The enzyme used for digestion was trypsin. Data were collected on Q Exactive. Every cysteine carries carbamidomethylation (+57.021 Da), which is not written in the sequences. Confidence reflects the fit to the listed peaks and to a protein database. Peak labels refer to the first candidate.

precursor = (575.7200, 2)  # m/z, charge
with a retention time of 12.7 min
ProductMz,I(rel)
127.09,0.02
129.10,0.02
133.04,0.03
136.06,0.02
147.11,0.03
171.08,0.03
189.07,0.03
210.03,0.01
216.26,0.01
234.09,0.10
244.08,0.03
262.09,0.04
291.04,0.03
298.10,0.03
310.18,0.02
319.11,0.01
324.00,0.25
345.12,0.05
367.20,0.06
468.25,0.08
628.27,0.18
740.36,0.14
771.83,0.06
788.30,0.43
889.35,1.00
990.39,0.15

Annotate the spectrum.
y1 +K = 147.11; y2 +Y = 310.18; y3 +G = 367.20; y4 +T = 468.25; y5 +C = 628.27; y6 +C = 788.30; y7 +T = 889.35; y8 +T = 990.39; b2 +CT = 262.09; y1-H2O = 129.10; b2-H2O = 244.08; b3-H2O = 345.12; a1 = 133.04; a2 = 234.09; CTG internal = 319.11

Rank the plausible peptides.
CTTCCTGYK (99%)

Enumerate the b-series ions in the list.
b2.

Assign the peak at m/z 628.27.
Assignment for m/z 628.27: y5, i.e. the last 5 residues (CTGYK), charge 1+.

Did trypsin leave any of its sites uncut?
No site was missed.